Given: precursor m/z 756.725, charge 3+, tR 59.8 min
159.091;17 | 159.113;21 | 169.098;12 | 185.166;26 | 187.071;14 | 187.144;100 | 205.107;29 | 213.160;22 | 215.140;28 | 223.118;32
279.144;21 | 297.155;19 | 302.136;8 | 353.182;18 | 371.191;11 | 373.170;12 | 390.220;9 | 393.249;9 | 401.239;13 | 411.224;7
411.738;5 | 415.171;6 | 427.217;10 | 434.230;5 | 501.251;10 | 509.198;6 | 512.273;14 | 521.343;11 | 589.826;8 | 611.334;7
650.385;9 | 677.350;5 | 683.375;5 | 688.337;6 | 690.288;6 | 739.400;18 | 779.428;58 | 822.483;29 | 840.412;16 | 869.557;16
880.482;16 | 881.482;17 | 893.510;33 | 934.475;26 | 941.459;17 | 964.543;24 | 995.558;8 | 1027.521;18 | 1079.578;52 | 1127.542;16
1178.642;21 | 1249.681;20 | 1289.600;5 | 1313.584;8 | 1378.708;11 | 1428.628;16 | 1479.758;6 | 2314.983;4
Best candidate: TLK[+58.0055]GETTTEAVDAATAEKVFK
Reliability: medium, 75%
Other contenders: -
Measured neutral mass: 2267.153 Da
Marked peaks: int(GE) (187.071); a2 (187.144); b2 (215.140); int(TEA) (302.136); int(K[+58.0055]GE) (373.170); y3 (393.249); b3 (401.239); y7++ (411.738); b9-H2O++ (501.251); y4 (521.343); y11++ (589.826); y5 (650.385); b13++ (688.337); y7 (822.483); y8 (893.510); y18++ (934.475); y9 (964.543); y19++ (1027.521); y10 (1079.578); y11 (1178.642); y12 (1249.681); y13 (1378.708); y14 (1479.758)

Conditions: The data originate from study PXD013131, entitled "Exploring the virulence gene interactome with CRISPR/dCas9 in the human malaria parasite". Sample organism: Plasmodium falciparum 3D7. Protease for the digest: trypsin. Instrument = Q Exactive HF-X; fragmentation = HCD.